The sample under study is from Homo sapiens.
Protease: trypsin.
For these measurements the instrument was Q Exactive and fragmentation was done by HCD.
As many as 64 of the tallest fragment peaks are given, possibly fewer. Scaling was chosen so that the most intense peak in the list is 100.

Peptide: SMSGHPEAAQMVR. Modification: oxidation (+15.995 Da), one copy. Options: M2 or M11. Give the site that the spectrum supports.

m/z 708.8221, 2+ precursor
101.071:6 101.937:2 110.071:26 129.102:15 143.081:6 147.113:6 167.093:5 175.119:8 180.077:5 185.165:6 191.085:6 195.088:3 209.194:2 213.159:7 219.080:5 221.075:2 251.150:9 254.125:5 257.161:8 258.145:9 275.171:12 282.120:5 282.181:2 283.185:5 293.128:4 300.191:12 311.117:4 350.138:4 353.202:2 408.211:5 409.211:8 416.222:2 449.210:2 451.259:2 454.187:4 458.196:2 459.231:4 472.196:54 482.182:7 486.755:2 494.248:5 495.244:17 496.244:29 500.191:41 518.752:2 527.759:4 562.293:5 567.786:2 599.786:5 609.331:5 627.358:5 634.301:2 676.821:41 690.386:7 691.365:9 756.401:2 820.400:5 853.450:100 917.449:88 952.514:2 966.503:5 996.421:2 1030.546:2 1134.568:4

The modification is placed on M11, which gives SMSGHPEAAQM[+15.9949]VR. The assignment to M11 agrees with b5+ at 500.191, y11++ at 599.786 and y8+ at 917.449, while the assignment to M2 does not.

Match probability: 0.99
Peak annotations:
101.071: immonium Q
110.071: immonium H
175.119: y1+
191.085: a2+
219.080: b2+
257.161: y2-NH3+
282.120: SGH internal
459.231: y8++
472.196: a5+
482.182: b5-H2O+
500.191: b5+
518.752: y9-H2O++
527.759: y9++
567.786: y11-CH4SO++
599.786: y11++
627.358: y6-CH4SO+
676.821: precursor-CH4SO++
756.401: y7-CH4SO+
820.400: y7+
853.450: y8-CH4SO+
917.449: y8+
996.421: b10+
1134.568: y11-CH4SO+